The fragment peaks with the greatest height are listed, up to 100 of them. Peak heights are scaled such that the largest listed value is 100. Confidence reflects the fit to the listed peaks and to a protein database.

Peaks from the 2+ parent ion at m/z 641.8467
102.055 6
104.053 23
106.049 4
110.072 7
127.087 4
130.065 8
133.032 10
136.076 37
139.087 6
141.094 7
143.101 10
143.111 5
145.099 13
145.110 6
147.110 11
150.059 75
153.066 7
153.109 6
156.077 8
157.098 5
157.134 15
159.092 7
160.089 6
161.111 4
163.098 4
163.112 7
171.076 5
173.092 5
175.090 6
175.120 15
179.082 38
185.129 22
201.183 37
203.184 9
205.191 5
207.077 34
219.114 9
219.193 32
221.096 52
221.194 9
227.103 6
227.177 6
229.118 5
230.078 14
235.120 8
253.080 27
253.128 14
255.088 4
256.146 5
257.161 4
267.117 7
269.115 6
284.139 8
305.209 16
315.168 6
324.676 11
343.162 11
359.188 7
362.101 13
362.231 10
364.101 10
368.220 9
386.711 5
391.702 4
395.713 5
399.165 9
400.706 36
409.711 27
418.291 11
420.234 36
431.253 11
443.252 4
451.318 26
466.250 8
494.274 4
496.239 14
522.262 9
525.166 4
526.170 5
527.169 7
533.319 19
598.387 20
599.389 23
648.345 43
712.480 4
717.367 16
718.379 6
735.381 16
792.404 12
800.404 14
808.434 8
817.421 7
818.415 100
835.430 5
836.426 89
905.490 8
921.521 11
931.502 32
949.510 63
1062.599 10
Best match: [iTRAQ8plex]-DLDSTILAM
Chance of being right: 99%
Other possibilities: none close
Mods: an iTRAQ 8-plex tag on the N-terminus
Molecular formula: C48[13C]7H95N12[15N]O19S
Error: -0.4 ppm
Intensity explained: 40%
Measured neutral mass: 1281.679 Da
Termini: one end was not made by the enzyme
Residues the ladder does not order: none
Identified fragments:
104.053 → M immonium
150.059 → y1
221.096 → y2
305.209 → tag ion
420.234 → b1
533.319 → b2
648.345 → b3
717.367 → b4-H2O
735.381 → b4
808.434 → a5
818.415 → b5-H2O
836.426 → b5
921.521 → a6
931.502 → b6-H2O
949.510 → b6
1062.599 → b7

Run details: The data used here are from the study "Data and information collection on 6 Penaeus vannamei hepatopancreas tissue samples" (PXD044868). The specimen is from Penaeus vannamei. Sample details: material: hepatopancreas; treatment: white spot syndrome virus infection; time: 12 h post infection. Enzyme used for proteolysis: trypsin. Tandem mass spectra were obtained on Q Exactive HF.